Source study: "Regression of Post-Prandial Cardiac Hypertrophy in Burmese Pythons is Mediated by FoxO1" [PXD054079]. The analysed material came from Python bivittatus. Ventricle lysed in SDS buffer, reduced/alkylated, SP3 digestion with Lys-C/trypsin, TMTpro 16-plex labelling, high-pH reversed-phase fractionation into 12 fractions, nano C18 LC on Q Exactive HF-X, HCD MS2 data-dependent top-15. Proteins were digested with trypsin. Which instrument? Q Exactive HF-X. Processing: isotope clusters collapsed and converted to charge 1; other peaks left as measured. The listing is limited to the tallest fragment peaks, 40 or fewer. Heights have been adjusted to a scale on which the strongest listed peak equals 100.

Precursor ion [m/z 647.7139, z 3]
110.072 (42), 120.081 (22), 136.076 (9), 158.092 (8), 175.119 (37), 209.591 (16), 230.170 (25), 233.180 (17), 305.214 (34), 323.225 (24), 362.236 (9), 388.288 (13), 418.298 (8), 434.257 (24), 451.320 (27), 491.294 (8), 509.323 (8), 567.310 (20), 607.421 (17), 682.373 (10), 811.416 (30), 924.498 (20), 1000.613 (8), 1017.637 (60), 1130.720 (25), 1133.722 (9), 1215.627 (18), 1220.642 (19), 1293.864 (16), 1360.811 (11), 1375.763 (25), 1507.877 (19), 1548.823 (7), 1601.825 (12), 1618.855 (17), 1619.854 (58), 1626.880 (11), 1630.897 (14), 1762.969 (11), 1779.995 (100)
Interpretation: [TMTpro]-EFTELPAIEK[TMTpro]R [0.99]
PTMs: a TMTpro tag on the N-terminus and a TMTpro tag on K10; Elemental formula: C76[13C]14H147N17[15N]4O25; Monoisotopic mass: 1940.1228 Da; Mass error: -1.5 ppm; Cleavages seen: 7 of 10; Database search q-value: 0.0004; Source protein: Collagen alpha-3(VI) chain isoform X1 (COL6A3, A0A9F5IM57); Taxon: Python bivittatus; Observed mass: 1940.120 Da; Order not fixed by the main ion series: P6-E9
Fragment ions: 1017.637 y6, 175.119 y1, 305.214 tag ion, 811.416 b4, 1130.720 y7, 434.257 b1, 120.081 immonium F, 924.498 b5, 1507.877 y10, 607.421 y2, 1360.811 y9, 682.373 b3, 1000.613 y6-17, 509.323 y6^2, 158.092 y1-17